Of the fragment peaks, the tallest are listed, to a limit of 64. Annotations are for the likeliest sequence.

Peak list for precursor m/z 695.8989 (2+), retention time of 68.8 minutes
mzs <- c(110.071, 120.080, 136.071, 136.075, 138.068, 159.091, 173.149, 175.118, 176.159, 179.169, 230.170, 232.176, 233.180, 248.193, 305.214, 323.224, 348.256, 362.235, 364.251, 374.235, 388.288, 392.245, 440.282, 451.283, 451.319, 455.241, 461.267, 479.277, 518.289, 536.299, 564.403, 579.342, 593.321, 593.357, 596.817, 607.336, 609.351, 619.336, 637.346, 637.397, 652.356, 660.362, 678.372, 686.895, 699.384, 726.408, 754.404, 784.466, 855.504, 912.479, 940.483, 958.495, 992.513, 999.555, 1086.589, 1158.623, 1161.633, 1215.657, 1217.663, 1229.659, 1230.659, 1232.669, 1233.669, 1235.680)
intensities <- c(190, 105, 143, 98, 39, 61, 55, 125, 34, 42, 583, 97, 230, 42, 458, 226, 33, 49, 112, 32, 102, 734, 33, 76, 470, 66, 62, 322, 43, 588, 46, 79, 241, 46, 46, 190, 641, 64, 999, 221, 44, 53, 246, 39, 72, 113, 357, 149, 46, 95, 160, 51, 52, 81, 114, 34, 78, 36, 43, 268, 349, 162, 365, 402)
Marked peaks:
- 451.319: y_1
- 637.397: y_2
- 784.466: y_3
- 855.504: y_4
- 999.555: y_6
- 392.245: b_1
- 479.277: b_2
- 536.299: b_3
- 607.336: b_4
- 754.404: b_5
- 940.483: b_6
- 461.267: b_2-H2O
- 518.289: b_3-H2O
- 364.251: a_1
- 451.283: a_2
- 579.342: a_4
- 726.408: a_5
- 686.895: precursor-H2O 2+
- 120.080: imm F
- 159.091: imm W
- 305.214: cleaved tag
Ranked matches:
#1 (+304.21)-SSGAFWK(+304.21): 99%
Mods: a TMTpro tag on the N-terminus and a TMTpro tag on K7
Molecular formula: C53[13C]14H101N11[15N]4O16
Matched intensity: 40%
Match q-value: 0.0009
Protein: Zinc-alpha-2-glycoprotein (AZGP1, P25311)
Species: Homo sapiens
Precursor neutral mass: 1389.783 Da

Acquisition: Organism of origin: Homo sapiens. Cleaved with trypsin. Data were collected with HCD fragmentation on Orbitrap Exploris 480.